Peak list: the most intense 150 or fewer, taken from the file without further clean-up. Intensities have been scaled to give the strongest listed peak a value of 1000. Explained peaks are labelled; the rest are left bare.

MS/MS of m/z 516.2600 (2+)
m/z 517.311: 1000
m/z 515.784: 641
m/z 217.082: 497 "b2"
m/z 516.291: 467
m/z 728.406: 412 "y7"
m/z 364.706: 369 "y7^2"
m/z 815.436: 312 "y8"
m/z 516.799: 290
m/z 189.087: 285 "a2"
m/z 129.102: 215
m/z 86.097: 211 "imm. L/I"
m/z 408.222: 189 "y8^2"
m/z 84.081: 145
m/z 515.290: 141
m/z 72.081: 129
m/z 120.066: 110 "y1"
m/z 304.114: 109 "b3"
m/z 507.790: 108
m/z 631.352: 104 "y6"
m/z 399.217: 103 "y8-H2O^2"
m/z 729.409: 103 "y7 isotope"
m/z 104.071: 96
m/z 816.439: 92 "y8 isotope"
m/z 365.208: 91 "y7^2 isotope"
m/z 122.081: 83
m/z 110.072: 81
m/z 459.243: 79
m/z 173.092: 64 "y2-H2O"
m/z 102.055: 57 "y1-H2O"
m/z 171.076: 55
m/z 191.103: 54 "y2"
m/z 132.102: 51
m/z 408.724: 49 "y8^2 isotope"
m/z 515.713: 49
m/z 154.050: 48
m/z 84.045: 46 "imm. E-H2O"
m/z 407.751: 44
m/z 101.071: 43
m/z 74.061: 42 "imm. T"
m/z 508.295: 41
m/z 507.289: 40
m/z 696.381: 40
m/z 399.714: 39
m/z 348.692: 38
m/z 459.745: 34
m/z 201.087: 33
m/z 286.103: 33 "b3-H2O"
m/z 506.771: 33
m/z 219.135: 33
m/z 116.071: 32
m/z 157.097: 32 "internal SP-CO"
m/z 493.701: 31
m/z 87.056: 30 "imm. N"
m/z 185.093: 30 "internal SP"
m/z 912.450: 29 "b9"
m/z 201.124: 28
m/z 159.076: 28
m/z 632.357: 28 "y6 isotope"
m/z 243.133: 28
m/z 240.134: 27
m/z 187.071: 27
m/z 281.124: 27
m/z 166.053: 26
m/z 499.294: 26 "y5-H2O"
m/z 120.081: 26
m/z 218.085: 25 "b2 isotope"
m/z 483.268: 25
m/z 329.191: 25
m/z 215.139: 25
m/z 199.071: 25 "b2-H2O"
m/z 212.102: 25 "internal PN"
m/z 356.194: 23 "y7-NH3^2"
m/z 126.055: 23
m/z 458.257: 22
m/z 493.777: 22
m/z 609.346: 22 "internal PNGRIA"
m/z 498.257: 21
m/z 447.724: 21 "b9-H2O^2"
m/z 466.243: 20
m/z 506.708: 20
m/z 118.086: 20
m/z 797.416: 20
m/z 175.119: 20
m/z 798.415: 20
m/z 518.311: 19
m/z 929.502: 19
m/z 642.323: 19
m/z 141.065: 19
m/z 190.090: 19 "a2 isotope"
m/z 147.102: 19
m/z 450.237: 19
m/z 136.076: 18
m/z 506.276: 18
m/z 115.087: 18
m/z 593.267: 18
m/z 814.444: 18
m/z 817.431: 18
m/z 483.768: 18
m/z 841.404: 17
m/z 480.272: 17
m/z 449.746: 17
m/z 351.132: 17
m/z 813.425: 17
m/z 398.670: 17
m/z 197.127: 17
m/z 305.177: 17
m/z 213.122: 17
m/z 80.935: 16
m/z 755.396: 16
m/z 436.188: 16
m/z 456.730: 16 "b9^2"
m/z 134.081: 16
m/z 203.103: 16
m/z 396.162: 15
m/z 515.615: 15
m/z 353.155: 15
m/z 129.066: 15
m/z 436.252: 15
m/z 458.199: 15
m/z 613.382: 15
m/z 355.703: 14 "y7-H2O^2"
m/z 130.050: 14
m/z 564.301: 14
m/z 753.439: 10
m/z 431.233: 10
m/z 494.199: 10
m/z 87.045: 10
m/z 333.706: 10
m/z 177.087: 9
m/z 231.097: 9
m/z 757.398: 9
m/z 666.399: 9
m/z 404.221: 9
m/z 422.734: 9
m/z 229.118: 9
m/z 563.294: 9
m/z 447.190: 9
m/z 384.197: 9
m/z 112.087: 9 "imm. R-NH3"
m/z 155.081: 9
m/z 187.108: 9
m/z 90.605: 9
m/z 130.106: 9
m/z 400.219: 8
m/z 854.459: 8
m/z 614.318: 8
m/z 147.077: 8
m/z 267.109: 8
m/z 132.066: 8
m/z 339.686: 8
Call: SESPNGRIAT
Estimated confidence: 95%
Other contenders: none in contention
Elemental formula: C41H70N14O17 | Bond coverage: 5 of 9 | Protein match: Lipid droplet-associated hydrolase (LDAH, Q9H6V9) | Position in protein: 171-180 | Taxon: Homo sapiens | Neutral mass: 1030.505 Da | Order not fixed by the main ion series: S1-E2, N5-I8

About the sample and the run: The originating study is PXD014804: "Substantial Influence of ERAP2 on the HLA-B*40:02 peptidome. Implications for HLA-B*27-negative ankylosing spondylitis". The sample comes from Homo sapiens. The sample: strain: HMy2.C1R transfected with HLA-B*40:02; material: B lymphoblastoid cells; extract: HLA class I-bound peptides (W6/32 immunoaffinity, acid elution). No protease was used to prepare these peptides. Fragmentation: HCD; instrument: Q Exactive.